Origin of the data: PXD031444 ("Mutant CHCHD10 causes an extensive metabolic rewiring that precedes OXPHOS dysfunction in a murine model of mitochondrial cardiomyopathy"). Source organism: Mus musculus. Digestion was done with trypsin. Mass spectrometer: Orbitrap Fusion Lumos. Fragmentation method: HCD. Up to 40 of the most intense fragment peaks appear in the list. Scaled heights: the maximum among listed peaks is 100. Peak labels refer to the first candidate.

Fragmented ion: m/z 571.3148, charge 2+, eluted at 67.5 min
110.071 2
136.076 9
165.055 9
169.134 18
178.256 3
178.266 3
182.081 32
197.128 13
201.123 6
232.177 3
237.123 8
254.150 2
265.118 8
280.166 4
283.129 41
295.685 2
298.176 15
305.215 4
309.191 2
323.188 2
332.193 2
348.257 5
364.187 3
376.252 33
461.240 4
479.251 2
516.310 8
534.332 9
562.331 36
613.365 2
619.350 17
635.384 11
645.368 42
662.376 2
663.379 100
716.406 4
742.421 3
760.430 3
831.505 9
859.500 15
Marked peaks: {"136.076": "imm(Y)", "169.134": "internal PV-CO", "182.081": "y1", "197.128": "internal PV", "201.123": "internal VT", "265.118": "y2-H2O", "280.166": "internal TPV-H2O", "283.129": "y2", "298.176": "internal TPV", "305.215": "tag ion", "348.257": "a1", "364.187": "y3-H2O", "376.252": "b1", "461.240": "y4-H2O", "479.251": "y4", "534.332": "a2", "562.331": "b2", "635.384": "a3", "645.368": "b3-H2O", "663.379": "b3", "742.421": "b4-H2O", "760.430": "b4", "831.505": "a5", "859.500": "b5"}
Sequence: (tmtpro)-AWTPVTY (secure)
Modifications: a TMTpro tag on the N-terminus; Chemical formula: C49[13C]7H81N9[15N]2O14; Monoisotopic mass: 1140.6140 Da; Precursor mass error: +0.9 ppm; Matched intensity: 86%; From protein: Titin (Ttn, A2ASS6); Protein's organism: Mus musculus; Observed mass: 1140.615 Da; Order not shown by the fragments: none